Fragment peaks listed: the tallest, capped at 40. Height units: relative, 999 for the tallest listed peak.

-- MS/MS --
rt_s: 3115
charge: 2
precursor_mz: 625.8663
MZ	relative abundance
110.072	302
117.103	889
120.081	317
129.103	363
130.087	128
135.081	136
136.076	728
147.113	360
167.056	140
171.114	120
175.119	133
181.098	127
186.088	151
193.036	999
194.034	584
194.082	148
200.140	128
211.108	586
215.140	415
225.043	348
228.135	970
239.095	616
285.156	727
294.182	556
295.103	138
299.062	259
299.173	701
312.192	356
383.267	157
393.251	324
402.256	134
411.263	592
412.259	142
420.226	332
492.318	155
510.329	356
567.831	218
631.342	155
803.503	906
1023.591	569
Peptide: VQGYPTLVVFK
Confidence: 0.99
Mods: none; Chemical formula: C61H95N13O15; Calculated mass: 1249.7071 Da; Error: +8.8 ppm; Explained intensity: 57%; Bond coverage: 7 of 10; From protein: Protein disulfide-isomerase 2 (pdi2, Q54EN4); Location: 112-122; Precursor neutral mass: 1249.718 Da; Order taken from the database: V1-Q2, P5-L7
Marked peaks:
120.08: imm F
129.10: y1-H2O
130.09: y1-NH3
136.08: imm Y
147.11: y1
186.09: internal QG
200.14: a2
211.11: b2-NH3
215.14: internal TL
228.14: b2
285.16: b3
294.18: y2
312.19: internal PTL
393.25: y3
402.26: y7^2
411.26: internal PTLV
492.32: y4
510.33: internal PTLVV
803.50: y7
1023.59: y9

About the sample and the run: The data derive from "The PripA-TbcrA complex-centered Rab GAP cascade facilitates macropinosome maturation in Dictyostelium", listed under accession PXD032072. Biological source: Dictyostelium discoideum. For digestion, trypsin was used. Precursors were fragmented using HCD; instrument: Q Exactive.